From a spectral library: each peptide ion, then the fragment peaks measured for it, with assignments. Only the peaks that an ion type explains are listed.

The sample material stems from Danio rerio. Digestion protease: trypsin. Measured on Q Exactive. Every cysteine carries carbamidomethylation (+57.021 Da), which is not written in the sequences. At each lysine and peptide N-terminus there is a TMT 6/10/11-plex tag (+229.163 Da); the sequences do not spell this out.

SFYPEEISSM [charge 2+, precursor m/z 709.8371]
<pre>
#1 150.058;17 [y(1)]
#2 230.171;40 [whole tag]
#3 237.090;16 [y(2)]
#4 317.202;13 [b(1)]
#5 436.276;16 [a(2)]
#6 464.271;41 [b(2)]
#7 599.339;15 [a(3)]
#8 627.334;100 [b(3)]
#9 853.426;20 [b(5)]
</pre>
Conf.: high, 99%

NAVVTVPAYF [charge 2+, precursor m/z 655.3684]
<pre>
#1 136.076;100 [imm. Y]
#2 141.103;28 [int(PA-CO)]
#3 169.097;28 [int(PA)]
#4 230.170;21 [whole tag]
#5 344.215;16 [b(1)]
#6 415.252;21 [b(2)]
#7 514.319;52 [b(3)]
#8 613.387;58 [b(4)]
#9 696.427;26 [b(5)-H2O]
#10 714.435;20 [b(5)]
#11 813.502;16 [b(6)]
</pre>
Conf.: high, 99%

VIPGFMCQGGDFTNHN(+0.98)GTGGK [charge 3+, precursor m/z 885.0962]
<pre>
#1 104.053;8 [imm. M]
#2 110.072;51 [imm. H]
#3 120.081;26 [imm. F]
#4 133.043;8 [imm. C(cam)]
#5 155.082;11 [int(PG)]
#6 230.170;78 [whole tag]
#7 252.110;3 [int(NH)]
#8 253.093;4 [int(HN(+0.98))]
#9 289.097;8 [int(CQ)]
#10 292.078;4 [int(MC)]
#11 301.244;48 [a(1)]
#12 302.150;14 [int(PGF)]
#13 329.239;98 [b(1)]
#14 376.276;12 [y(1)]
#15 414.328;16 [a(2)]
#16 433.191;3 [int(PGFM)]
#17 433.295;6 [y(2)]
#18 441.735;4 [y(7)-H2O²⁺]
#19 442.323;81 [b(2)]
#20 450.741;3 [y(7)²⁺]
#21 490.319;27 [y(3)]
#22 591.367;13 [y(4)]
#23 593.224;4 [int(PGFMC)]
#24 596.399;15 [b(4)]
#25 630.379;8 [y(5)-H2O]
#26 648.388;100 [y(5)]
#27 715.471;11 [a(5)]
#28 721.277;4 [int(PGFMCQ)]
#29 743.465;31 [b(5)]
#30 745.404;10 [y(6)-H2O]
#31 746.389;3 [y(6)-NH3]
#32 763.415;74 [y(6)]
#33 874.506;17 [b(6)]
#34 900.477;14 [y(7)]
#35 997.486;3 [y(8)-NH3]
#36 1162.596;3 [b(8)]
#37 1391.662;11 [b(11)]
#38 1491.699;3 [y(13)]
</pre>
Conf.: high, 99%

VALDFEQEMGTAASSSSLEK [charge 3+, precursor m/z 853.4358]
<pre>
#1 101.071;9 [imm. Q]
#2 102.055;20 [imm. E]
#3 104.053;12 [imm. M]
#4 120.081;29 [imm. F]
#5 141.066;6 [int(GT-H2O)]
#6 159.077;4 [int(GT)]
#7 212.103;8 [int(GTA-H2O)]
#8 230.114;5 [int(GTA)]
#9 230.170;35 [whole tag]
#10 240.098;14 [int(EQ-H2O)]
#11 258.109;25 [int(EQ)]
#12 272.106;8 [int(MGT-H2O)]
#13 277.118;8 [int(FE)]
#14 290.117;3 [int(MGT)]
#15 301.243;6 [a(1)]
#16 329.238;14 [b(1)]
#17 376.276;45 [y(1)]
#18 400.276;19 [b(2)]
#19 405.177;3 [int(FEQ)]
#20 487.308;5 [y(2)-H2O]
#21 505.319;49 [y(2)]
#22 513.360;21 [b(3)]
#23 618.402;19 [y(3)]
#24 628.387;100 [b(4)]
#25 705.435;23 [y(4)]
#26 747.459;6 [a(5)]
#27 774.456;5 [y(5)-H2O]
#28 775.455;72 [b(5)]
#29 792.467;24 [y(5)]
#30 861.489;3 [y(6)-H2O]
#31 876.504;9 [a(6)]
#32 879.499;23 [y(6)]
#33 904.498;69 [b(6)]
#34 948.520;5 [y(7)-H2O]
#35 966.531;25 [y(7)]
#36 1004.564;5 [a(7)]
#37 1019.553;4 [y(8)-H2O]
#38 1032.557;30 [b(7)]
#39 1037.567;19 [y(8)]
#40 1108.603;8 [y(9)]
#41 1133.606;6 [a(8)]
#42 1144.581;4 [b(8)-NH3]
#43 1161.600;40 [b(8)]
#44 1248.662;4 [y(11)-H2O]
#45 1266.676;4 [y(11)]
#46 1292.641;6 [b(9)]
#47 1349.662;3 [b(10)]
</pre>
Conf.: high, 99%

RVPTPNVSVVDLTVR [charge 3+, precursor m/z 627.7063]
<pre>
#1 158.092;19 [y(1)-NH3]
#2 159.113;6 [int(VS-CO)]
#3 173.129;7 [int(TV-CO)]
#4 175.119;60 [y(1)]
#5 187.108;10 [int(VS)]
#6 201.123;18 [int(TV)]
#7 212.103;31 [int(PN)]
#8 230.171;29 [whole tag]
#9 274.188;7 [y(2)]
#10 286.178;6 [int(VSV)]
#11 314.171;7 [int(VVD)]
#12 381.746;8 [b(5)-H2O²⁺]
#13 386.272;10 [b(1)]
#14 429.234;6 [int(VDLT)]
#15 447.772;51 [b(6)²⁺]
#16 457.346;7 [a(2)]
#17 468.314;63 [b(2)-NH3]
#18 488.320;100 [y(4)]
#19 497.306;11 [b(7)²⁺]
#20 531.816;26 [b(8)-H2O²⁺]
#21 540.823;38 [b(8)²⁺]
#22 590.358;10 [b(9)²⁺]
#23 603.347;23 [y(5)]
#24 655.444;7 [a(4)]
#25 666.412;46 [b(4)-NH3]
#26 683.442;8 [b(4)]
#27 697.405;32 [b(11)²⁺]
#28 702.410;36 [y(6)]
#29 801.483;20 [y(7)]
#30 866.540;9 [a(6)]
#31 888.515;60 [y(8)]
#32 894.538;23 [b(6)]
#33 987.579;8 [y(9)]
#34 1063.619;7 [b(8)-NH3]
#35 1101.625;9 [y(10)]
</pre>
Conf.: high, 99%